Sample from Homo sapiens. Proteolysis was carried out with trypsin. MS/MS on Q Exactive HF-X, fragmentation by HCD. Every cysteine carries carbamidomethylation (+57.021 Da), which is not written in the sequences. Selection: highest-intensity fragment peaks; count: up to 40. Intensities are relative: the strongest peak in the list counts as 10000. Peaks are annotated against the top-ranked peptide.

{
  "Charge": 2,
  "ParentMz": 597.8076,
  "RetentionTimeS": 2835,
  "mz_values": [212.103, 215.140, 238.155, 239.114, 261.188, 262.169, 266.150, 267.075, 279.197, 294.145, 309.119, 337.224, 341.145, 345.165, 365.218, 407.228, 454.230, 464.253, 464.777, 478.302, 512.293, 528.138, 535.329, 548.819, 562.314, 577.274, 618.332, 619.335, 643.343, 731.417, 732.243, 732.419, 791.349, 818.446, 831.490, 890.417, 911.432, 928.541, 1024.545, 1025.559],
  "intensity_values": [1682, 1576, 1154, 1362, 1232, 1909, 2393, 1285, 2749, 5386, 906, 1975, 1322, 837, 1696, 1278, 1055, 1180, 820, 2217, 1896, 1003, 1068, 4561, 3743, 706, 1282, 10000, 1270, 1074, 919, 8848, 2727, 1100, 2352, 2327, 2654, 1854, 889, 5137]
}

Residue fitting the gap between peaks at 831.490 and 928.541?
Gap: 97.051 | Match: proline (P) | Residue mass: 97.053

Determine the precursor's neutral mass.
With 1.00728 as the proton mass, (m/z − 1.00728) × 2 = 1193.601 Da.

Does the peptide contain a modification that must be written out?
Yes, it bears phosphorylation on S2 and a SILAC label on K11.

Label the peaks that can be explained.
279.20: y2
562.31: y5
619.34: y6
732.42: y7
831.49: y8
928.54: y9
464.78: y9^2
267.08: b2
261.19: y2-H2O
262.17: y2-NH3
266.15: b3-H3PO4
365.22: b4-H3PO4
478.30: b5-H3PO4
535.33: b6-H3PO4
818.45: b9-H3PO4
548.82: precursor-H3PO4^2
341.15: GPAD internal

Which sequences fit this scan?
VS(ph)PVLGPADQK(+4)
Estimated probability: 0.99

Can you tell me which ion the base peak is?
m/z 619.335 represents y6, namely the last 6 residues (GPADQK), charge 1+.

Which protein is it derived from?
Centrosome-associated protein ALMS1 (ALMS1, Q8TCU4), residues 1218 to 1228.

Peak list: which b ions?
b2.